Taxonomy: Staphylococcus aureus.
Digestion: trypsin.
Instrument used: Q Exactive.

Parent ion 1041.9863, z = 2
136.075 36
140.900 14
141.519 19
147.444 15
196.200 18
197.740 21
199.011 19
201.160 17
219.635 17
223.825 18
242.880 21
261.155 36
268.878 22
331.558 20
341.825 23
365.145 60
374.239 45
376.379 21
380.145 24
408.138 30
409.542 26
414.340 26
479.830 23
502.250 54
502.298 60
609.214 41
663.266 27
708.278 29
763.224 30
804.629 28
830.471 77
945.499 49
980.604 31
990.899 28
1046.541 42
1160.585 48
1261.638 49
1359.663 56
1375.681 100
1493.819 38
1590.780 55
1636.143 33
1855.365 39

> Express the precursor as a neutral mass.
In daltons, 2081.958, from (m/z − 1.00728) × 2.

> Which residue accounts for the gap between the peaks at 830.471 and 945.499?
The gap is 115.028, which matches aspartate (D), residue mass 115.027.

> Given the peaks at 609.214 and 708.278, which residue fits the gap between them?
That is a gap of 99.064, so it matches valine (V) (residue mass 99.068).

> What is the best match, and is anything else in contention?
NSYEDVNTNTDGSALQINK
Match confidence: secure, 99%
Runners-up: nothing close

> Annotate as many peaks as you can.
136.075	immonium Y
261.155	y_2
365.145	b_3
374.239	y_3
380.145	SYE internal
408.138	YED internal
502.298	y_4
609.214	b_5
708.278	b_6
830.471	y_8
945.499	y_9
1046.541	y_10
1160.585	y_11
1261.638	y_12
1375.681	y_13

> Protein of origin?
Regulatory protein MsrR (msrR, Q931S1), residues 295 to 313.

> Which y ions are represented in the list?
y2, y3, y4, y8, y9, y10, y11, y12 and y13.